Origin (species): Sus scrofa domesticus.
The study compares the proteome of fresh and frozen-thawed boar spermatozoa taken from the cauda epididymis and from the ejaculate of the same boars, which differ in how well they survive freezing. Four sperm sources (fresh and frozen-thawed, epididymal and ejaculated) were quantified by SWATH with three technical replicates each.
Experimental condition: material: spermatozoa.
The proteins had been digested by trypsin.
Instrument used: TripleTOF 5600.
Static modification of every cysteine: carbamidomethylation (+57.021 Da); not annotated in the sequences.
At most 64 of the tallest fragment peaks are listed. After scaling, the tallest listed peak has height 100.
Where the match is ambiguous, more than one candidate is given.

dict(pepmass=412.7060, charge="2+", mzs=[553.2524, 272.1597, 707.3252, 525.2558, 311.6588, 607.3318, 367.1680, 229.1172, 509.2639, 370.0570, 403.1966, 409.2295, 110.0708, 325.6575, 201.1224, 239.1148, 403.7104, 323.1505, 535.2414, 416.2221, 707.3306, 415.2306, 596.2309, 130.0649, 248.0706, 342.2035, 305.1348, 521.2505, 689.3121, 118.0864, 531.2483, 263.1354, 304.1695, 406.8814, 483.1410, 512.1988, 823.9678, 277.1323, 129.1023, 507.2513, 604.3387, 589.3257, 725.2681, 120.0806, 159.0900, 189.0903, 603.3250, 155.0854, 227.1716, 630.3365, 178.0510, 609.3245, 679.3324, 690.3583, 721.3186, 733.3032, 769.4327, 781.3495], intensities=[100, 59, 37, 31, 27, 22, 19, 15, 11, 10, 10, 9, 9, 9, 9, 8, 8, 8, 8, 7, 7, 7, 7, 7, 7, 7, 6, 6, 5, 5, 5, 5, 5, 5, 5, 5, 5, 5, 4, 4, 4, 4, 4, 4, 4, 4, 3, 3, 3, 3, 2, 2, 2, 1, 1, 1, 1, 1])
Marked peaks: 118.09 -> y1 +V, 272.16 -> y3 +PG, 239.11 -> b2 +HT, 367.17 -> b3 +Q, 553.25 -> b4 +W, 277.13 -> b4++, 325.66 -> b5++ +P, 707.33 -> b6 +G, 535.24 -> b4-H2O, 689.31 -> b6-H2O, 525.26 -> a4, 679.33 -> a6, 110.07 -> imm(H), 159.09 -> imm(W)
Rank 1: HTQWPGV
Estimated confidence: 90%
Modified residues: none
Explained intensity: 52%
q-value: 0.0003